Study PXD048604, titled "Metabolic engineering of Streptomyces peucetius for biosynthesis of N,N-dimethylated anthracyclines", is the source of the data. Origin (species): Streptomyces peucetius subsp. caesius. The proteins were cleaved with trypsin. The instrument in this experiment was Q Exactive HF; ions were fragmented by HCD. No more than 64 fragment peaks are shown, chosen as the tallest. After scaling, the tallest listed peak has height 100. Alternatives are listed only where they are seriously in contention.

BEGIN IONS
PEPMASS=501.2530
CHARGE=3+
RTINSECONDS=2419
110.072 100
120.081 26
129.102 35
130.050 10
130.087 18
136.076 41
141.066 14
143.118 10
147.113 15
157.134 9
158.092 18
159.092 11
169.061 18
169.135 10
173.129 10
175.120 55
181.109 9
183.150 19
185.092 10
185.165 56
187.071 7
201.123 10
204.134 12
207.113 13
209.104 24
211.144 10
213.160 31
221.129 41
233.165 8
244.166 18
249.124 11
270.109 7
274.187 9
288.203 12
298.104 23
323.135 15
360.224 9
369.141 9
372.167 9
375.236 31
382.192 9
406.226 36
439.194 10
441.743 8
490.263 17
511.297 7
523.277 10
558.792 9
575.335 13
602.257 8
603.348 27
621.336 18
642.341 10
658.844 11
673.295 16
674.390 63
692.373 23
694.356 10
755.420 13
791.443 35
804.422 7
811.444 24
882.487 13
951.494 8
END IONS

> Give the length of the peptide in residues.
A total of 14 residues.

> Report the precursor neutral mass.
Applying (m/z − 1.00728) × 3 yields 1500.737 Da.

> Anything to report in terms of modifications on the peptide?
No.

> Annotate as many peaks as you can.
* 110.07 = immonium H
* 136.08 = immonium Y
* 158.09 = a_2
* 169.06 = b_2-NH3
* 173.13 = internal SL-CO
* 175.12 = y_1
* 181.11 = internal AH-CO
* 187.07 = internal GE
* 201.12 = internal SL
* 209.10 = internal AH
* 288.20 = y_2
* 298.10 = b_3-NH3
* 369.14 = b_4-NH3
* 372.17 = internal YAH
* 375.24 = y_3
* 406.23 = y_7(2+)
* 439.19 = b_5-H2O
* 441.74 = y_8(2+)
* 490.26 = y_4
* 523.28 = y_9(2+)
* 558.79 = y_10(2+)
* 602.26 = b_6-H2O
* 603.35 = y_5
* 658.84 = y_12(2+)
* 673.30 = b_7-H2O
* 674.39 = y_6
* 811.44 = y_7
* 882.49 = y_8

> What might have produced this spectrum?
QGEAAYAHALDSLR
Probability correct: 0.99
Not ruled out: none close

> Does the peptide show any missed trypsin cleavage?
Missed sites: 0.

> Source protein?
1-acyl-sn-glycerol-3-phosphate acyltransferase (OGH68_04245, A0ABY6I4E0), residues 94 to 107.

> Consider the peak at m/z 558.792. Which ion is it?
m/z 558.792 is y_10(2+): the last 10 residues (AYAHALDSLR), charge 2+.

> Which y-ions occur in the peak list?
y1, y2, y3, y4, y5, y6, y7, y8, y9, y10 and y12.